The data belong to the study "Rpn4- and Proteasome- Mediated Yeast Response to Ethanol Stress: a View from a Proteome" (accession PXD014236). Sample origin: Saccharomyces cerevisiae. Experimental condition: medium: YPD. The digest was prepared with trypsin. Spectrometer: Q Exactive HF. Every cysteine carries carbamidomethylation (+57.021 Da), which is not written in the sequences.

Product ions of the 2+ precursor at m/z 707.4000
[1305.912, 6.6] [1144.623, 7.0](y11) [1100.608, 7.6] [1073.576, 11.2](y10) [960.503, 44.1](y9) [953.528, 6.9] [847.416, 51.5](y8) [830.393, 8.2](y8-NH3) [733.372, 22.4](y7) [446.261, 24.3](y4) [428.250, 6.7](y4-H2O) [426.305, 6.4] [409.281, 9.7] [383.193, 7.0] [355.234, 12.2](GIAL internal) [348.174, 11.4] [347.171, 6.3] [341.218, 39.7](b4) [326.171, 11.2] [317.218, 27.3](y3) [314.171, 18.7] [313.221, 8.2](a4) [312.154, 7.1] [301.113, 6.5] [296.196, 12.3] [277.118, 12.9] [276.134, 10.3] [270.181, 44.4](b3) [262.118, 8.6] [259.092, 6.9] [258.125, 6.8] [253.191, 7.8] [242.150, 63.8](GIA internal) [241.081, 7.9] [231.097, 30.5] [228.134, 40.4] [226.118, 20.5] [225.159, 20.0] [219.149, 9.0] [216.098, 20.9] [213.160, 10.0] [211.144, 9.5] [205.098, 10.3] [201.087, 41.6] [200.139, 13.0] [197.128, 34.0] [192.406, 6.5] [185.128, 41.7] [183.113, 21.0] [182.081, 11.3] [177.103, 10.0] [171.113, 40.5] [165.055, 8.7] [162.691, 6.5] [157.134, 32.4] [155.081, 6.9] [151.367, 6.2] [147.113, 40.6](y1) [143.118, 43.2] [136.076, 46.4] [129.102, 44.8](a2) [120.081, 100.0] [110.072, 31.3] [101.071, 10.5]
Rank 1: VGIALLNGTEEGLK
Certainty: 99%
Competing matches: none in contention
Mods: none
Formula: C62H108N16O21
Theoretical neutral mass: 1412.7875 Da
Bond coverage: 8 of 13
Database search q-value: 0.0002
Protein match: Endoplasmic reticulum transmembrane helix translocase (SPF1, P39986)
Observed mass: 1412.785 Da
Residues the ladder does not order: V1-I3, G8-E10, G12-L13